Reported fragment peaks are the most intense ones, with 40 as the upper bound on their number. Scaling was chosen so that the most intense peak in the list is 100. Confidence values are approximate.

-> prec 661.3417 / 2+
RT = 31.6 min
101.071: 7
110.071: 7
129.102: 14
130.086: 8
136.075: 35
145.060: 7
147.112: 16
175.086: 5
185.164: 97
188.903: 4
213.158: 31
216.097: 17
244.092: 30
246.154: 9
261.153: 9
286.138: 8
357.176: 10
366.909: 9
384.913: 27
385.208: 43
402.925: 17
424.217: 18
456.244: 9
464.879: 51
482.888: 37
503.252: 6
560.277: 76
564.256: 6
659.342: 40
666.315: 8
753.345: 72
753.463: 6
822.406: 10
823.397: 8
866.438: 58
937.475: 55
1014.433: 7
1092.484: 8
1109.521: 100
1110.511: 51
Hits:
* VID(cam)ALSNQYNK	good
Modified residues: carbamidomethylation on D3; Theoretical neutral mass: 1320.6674 Da; Mass error: +1.1 ppm; Bond coverage: 8 of 10; Measured neutral mass: 1320.669 Da
Ion assignments: {"y9": 1109.521, "a2": 185.164, "y6": 753.345, "y7": 866.438, "y8": 937.475, "b3": 385.208, "immonium Y": 136.075, "b2": 213.158, "internal-D(cam)A": 244.092, "y3": 424.217, "internal-D(cam)A-CO": 216.097, "y1": 147.112, "y1-H2O": 129.102, "internal-ID(cam)A": 357.176, "y2": 261.153, "b4": 456.244, "internal-ID(cam)": 286.138, "y9-NH3": 1092.484, "y1-NH3": 130.086, "y5": 666.315, "immonium Q": 101.071}

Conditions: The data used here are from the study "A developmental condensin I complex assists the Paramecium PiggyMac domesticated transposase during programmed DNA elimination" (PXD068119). This sample is of Paramecium tetraurelia origin. The protease used was trypsin. MS instrument: timsTOF Pro 2.